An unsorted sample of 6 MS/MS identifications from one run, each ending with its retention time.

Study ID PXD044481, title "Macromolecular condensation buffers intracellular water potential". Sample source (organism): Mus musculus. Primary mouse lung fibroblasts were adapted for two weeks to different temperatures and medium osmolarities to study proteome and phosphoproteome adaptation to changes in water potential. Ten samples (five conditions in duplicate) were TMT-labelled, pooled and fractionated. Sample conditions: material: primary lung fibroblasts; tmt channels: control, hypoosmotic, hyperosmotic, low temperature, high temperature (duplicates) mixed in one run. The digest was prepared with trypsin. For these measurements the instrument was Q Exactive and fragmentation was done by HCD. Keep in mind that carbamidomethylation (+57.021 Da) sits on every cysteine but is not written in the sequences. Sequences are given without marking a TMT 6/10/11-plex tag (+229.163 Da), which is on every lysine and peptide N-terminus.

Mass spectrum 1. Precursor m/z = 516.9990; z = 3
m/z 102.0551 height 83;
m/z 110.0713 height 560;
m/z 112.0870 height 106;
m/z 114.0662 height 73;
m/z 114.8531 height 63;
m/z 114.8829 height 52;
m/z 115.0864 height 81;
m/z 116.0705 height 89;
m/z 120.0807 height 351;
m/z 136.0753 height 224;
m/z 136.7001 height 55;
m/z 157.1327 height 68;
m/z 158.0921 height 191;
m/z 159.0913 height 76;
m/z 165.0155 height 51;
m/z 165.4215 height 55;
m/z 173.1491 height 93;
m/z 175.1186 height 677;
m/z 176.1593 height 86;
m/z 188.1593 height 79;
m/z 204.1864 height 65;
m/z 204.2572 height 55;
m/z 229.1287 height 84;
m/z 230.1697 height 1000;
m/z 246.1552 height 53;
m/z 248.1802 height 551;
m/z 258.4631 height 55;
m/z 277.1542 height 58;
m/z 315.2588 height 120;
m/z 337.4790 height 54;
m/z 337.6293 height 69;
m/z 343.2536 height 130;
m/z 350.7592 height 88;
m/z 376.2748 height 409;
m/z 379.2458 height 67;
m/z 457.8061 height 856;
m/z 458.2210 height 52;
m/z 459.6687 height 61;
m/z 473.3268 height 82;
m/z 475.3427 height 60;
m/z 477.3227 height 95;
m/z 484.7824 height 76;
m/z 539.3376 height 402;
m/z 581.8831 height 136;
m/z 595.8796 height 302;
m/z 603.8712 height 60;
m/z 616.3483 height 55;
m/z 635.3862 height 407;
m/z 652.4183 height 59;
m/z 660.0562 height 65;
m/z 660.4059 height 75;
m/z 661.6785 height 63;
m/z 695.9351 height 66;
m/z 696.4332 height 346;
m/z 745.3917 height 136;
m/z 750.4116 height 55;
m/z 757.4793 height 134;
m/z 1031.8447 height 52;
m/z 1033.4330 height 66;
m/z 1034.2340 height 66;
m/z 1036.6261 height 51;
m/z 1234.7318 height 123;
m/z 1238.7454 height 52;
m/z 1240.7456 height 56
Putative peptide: LKVDYLIAR
Estimated confidence: 99%
What each peak is: whole tag at 230.17; b4^2 at 457.81; y1 at 175.12; y5 at 635.39; b5^2 at 539.34; b6^2 at 595.88; immonium Y at 136.08; y1-NH3 at 158.09; b1 at 343.25; a1 at 315.26; immonium R-NH3 at 112.09; b2^2 at 350.76; y2-NH3 at 229.13; y8^2 at 603.87; b7^2 at 652.42; y6 at 750.41; y2 at 246.16
Elution time: 111.3 minutes

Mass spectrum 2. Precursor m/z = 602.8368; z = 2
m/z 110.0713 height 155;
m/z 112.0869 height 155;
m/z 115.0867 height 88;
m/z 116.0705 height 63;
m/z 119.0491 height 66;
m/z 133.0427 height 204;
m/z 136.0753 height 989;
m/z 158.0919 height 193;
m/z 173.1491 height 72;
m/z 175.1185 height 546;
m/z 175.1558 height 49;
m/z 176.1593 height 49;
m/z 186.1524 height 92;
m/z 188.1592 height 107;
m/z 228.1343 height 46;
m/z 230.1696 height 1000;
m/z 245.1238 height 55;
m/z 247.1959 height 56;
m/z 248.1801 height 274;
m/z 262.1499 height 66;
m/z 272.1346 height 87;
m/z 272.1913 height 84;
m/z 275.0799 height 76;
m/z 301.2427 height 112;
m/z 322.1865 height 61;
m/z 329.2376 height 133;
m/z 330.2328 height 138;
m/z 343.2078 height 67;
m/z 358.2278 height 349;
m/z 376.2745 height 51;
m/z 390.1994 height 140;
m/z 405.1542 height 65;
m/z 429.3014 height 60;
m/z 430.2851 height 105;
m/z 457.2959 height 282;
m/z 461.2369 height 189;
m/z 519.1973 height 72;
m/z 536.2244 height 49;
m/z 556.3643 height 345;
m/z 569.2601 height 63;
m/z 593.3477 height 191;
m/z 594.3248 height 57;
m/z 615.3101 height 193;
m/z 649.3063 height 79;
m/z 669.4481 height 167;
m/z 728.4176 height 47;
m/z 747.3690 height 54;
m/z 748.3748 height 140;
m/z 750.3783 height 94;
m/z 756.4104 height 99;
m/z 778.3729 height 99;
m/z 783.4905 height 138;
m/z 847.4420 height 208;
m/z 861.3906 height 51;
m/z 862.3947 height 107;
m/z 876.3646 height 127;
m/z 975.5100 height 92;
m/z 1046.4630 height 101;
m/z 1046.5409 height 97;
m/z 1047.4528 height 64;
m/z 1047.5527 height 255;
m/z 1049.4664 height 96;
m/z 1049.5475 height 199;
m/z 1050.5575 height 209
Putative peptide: QVVLNCSR
Estimated confidence: 99%
What each peak is: whole tag at 230.17; y1 at 175.12; b1 at 358.23; b3 at 556.36; b2 at 457.30; y7 at 847.44; immonium C(cam) at 133.04; y1-NH3 at 158.09; b4 at 669.45; immonium R-NH3 at 112.09; y6 at 748.37; a1 at 330.23; b5 at 783.49; y5 at 649.31; y4-NH3 at 519.20; y2 at 262.15; y3-NH3 at 405.15; a2 at 429.30; parent-NH3^2 at 594.32; y2-NH3 at 245.12; y4 at 536.22
Elution time: 53.6 minutes

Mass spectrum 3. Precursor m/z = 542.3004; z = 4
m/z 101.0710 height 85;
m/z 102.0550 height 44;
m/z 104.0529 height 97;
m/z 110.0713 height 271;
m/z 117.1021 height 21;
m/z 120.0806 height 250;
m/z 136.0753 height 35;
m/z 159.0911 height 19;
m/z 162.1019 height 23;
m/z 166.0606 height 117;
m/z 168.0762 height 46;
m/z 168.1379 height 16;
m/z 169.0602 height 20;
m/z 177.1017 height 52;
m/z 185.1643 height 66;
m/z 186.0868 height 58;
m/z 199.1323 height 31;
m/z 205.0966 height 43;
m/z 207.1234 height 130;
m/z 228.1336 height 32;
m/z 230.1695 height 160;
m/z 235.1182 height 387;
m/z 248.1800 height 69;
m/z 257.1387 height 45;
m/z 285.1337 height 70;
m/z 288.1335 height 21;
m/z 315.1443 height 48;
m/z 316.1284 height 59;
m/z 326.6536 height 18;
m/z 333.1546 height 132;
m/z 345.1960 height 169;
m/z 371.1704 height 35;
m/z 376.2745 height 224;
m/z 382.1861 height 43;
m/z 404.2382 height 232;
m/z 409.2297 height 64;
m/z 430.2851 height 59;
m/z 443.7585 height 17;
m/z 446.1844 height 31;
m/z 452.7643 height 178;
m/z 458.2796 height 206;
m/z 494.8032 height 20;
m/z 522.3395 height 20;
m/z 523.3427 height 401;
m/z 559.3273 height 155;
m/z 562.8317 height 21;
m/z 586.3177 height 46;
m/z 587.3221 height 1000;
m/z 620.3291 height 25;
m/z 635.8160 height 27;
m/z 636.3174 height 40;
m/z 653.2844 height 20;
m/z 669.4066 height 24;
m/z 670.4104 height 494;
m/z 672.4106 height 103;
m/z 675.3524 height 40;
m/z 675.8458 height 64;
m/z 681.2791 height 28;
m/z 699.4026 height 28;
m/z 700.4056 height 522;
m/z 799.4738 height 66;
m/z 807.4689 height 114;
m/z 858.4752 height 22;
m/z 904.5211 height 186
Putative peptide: DLELVQGFMPHFFK
Estimated confidence: 99%
What each peak is: b3 at 587.32; b4 at 700.41; y3 at 670.41; y2 at 523.34; internal PH at 235.12; immonium H at 110.07; immonium F at 120.08; y4^2 at 404.24; y1 at 376.27; b2 at 458.28; y5 at 904.52; y5^2 at 452.76; b1 at 345.20; whole tag at 230.17; a3 at 559.33; internal QGF at 333.15; internal PH-CO at 207.12; y4 at 807.47; a4 at 672.41; immonium M at 104.05; immonium Q at 101.07; internal HF at 285.13; b5 at 799.47; y9-NH3^2 at 675.85; a2 at 430.29; internal QG at 186.09; internal GF-CO at 177.10; internal HF-CO at 257.14; immonium E at 102.06; internal PHF at 382.19; internal GF at 205.10; internal VQ at 228.13; y8^2 at 620.33
Elution time: 146.2 minutes

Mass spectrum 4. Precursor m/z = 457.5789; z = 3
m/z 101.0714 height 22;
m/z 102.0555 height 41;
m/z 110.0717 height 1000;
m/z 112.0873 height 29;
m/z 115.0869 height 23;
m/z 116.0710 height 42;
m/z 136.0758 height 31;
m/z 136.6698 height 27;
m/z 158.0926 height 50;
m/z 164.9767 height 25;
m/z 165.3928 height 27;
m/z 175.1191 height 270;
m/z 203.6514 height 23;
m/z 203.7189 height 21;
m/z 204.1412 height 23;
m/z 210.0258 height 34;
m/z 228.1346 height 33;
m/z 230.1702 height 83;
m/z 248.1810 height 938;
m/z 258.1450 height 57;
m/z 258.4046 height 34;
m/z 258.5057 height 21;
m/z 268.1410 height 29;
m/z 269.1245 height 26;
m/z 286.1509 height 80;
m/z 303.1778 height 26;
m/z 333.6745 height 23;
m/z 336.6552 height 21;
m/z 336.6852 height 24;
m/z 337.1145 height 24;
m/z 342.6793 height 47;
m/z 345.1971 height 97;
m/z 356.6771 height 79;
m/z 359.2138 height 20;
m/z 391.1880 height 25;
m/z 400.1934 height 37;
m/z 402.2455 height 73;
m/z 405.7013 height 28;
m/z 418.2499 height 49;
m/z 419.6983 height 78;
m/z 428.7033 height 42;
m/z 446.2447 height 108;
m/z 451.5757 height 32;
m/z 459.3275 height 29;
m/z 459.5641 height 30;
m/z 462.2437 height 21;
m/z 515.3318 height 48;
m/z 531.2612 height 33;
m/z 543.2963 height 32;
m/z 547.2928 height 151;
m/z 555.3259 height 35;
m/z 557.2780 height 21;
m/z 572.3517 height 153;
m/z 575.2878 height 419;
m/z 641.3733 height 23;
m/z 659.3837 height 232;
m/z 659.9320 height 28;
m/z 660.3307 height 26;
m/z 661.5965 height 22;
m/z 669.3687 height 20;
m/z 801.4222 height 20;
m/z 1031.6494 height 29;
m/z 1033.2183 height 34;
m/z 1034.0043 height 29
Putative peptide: DTEHSGLVQR
Estimated confidence: 99%
What each peak is: immonium H at 110.07; b3 at 575.29; y1 at 175.12; y6 at 659.38; y5 at 572.35; a3 at 547.29; b2 at 446.24; b1 at 345.20; whole tag at 230.17; y2-NH3 at 286.15; b4^2 at 356.68; b6-H2O^2 at 419.70; y3 at 402.25; internal SGL at 258.15; y1-NH3 at 158.09; a2 at 418.25; y4 at 515.33; b6^2 at 428.70; immonium E at 102.06; b5^2 at 400.19; y5-NH3 at 555.33; internal VQ at 228.13; parent-H2O^3 at 451.58; immonium R-NH3 at 112.09; y2 at 303.18; b5-H2O^2 at 391.19; y6-H2O at 641.37; immonium Q at 101.07; b3-H2O at 557.28
Elution time: 33.9 minutes

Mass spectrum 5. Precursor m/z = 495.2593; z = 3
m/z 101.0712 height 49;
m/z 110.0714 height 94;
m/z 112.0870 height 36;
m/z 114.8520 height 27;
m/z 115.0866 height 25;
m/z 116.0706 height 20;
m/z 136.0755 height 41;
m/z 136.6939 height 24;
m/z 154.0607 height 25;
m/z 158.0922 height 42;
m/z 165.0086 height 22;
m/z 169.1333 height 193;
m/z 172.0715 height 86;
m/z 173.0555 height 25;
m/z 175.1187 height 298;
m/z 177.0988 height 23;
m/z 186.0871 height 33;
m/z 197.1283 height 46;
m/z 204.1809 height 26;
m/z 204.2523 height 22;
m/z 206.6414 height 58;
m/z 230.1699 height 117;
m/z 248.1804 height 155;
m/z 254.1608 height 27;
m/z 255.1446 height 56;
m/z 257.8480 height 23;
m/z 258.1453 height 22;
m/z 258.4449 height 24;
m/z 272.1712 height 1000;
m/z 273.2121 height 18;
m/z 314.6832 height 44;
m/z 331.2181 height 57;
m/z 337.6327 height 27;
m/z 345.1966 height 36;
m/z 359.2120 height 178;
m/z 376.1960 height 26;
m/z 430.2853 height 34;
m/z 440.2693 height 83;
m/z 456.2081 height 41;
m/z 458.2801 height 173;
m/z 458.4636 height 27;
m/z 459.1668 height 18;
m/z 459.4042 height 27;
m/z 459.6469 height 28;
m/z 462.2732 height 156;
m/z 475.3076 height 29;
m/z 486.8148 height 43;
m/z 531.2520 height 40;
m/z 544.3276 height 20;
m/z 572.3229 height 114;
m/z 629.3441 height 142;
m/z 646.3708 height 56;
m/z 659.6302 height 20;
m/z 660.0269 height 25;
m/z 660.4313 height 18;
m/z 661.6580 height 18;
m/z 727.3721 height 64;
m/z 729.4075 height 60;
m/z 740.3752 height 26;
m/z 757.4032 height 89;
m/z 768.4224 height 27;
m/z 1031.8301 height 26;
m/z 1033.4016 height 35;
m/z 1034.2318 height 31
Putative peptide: EVNGQPVGSDPR
Estimated confidence: 99%
What each peak is: y2 at 272.17; y1 at 175.12; internal PV-CO at 169.13; b1 at 359.21; b2 at 458.28; b4 at 629.34; whole tag at 230.17; b3 at 572.32; b5 at 757.40; internal NG at 172.07; b2-H2O at 440.27; y7 at 727.37; a5 at 729.41; a1 at 331.22; y2-NH3 at 255.14; immonium Q at 101.07; internal PV at 197.13; y1-NH3 at 158.09; internal PVGSD at 456.21; y5 at 531.25; immonium R-NH3 at 112.09; a2 at 430.29; internal GQ at 186.09; y2-H2O at 254.16; b5-NH3 at 740.38; a3 at 544.33
Elution time: 41.7 minutes

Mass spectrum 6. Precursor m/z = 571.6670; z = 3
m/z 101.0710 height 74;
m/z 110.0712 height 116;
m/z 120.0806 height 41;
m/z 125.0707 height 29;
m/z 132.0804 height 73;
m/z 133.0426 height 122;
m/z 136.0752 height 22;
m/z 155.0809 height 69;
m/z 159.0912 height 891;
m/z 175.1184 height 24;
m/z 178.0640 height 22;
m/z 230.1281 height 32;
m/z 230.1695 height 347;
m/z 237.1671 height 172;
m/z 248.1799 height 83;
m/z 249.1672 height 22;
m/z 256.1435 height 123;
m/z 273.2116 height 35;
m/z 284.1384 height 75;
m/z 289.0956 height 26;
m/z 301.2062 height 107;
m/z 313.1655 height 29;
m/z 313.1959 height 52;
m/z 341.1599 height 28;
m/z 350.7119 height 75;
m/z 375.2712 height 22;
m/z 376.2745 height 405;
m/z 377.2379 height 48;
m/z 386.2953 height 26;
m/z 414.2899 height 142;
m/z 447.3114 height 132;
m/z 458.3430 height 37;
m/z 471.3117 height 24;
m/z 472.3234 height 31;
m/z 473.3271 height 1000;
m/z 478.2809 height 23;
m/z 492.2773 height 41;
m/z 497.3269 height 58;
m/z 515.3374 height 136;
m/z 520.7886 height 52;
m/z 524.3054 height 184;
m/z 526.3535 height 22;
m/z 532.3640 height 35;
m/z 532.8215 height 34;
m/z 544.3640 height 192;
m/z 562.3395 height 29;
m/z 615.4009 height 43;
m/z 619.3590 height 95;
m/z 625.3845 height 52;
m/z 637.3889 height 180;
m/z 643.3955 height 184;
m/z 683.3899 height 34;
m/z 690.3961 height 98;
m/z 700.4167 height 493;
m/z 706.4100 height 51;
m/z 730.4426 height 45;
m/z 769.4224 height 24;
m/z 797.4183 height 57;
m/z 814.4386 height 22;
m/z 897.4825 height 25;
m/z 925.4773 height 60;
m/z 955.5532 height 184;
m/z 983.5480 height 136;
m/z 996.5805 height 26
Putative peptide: ALTQGPWWAPK
Estimated confidence: 99%
What each peak is: y2 at 473.33; immonium W at 159.09; b5 at 700.42; y1 at 376.27; whole tag at 230.17; y3 at 544.36; b4 at 643.40; a7 at 955.55; y2^2 at 237.17; b2 at 414.29; b7 at 983.55; b3 at 515.34; internal PW-CO at 256.14; b1 at 301.21; internal PW at 284.14; immonium Q at 101.07; internal GP at 155.08; b3-H2O at 497.33; b4-H2O at 625.38; y4 at 730.44; a4 at 615.40; a1 at 273.21; b5-NH3 at 683.39; internal GPW at 341.16; a2 at 386.30; y3-H2O at 526.35
Elution time: 134.9 minutes